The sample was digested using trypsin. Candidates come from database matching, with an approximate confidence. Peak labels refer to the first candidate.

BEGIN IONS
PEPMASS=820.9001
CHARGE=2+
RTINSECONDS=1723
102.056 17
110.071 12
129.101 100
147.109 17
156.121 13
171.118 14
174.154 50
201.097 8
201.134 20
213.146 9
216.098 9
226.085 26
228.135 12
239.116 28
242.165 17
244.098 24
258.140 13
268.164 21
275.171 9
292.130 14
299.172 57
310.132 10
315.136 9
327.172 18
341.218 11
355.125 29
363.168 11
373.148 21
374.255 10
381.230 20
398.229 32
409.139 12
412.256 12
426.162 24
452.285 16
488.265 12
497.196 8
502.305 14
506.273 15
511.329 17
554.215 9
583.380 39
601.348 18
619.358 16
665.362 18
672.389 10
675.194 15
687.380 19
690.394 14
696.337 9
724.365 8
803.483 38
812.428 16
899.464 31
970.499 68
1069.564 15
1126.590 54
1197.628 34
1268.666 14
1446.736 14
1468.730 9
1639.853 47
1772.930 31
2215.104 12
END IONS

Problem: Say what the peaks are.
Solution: [(275.171, "y2+ +QK"), (665.362, "y5+ +YQV"), (812.428, "y6+ +F"), (899.464, "y7+ +S"), (970.499, "y8+ +A"), (1069.564, "y9+ +V"), (1126.590, "y10+ +G"), (1197.628, "y11+ +A"), (1268.666, "y12+ +A"), (129.101, "y1-H2O+"), (226.085, "b2-H2O+"), (355.125, "b3-H2O+"), (426.162, "b4-H2O+"), (497.196, "b5-H2O+"), (554.215, "b6-H2O+"), (102.056, "a1+"), (216.098, "a2+"), (228.135, "internal AGV"), (299.172, "internal AAGV")]

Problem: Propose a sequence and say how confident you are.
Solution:
1. ENEAAGVASFYQVQK (confidence 99%)

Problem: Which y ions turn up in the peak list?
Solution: y2, y5, y6, y7, y8, y9, y10, y11 and y12.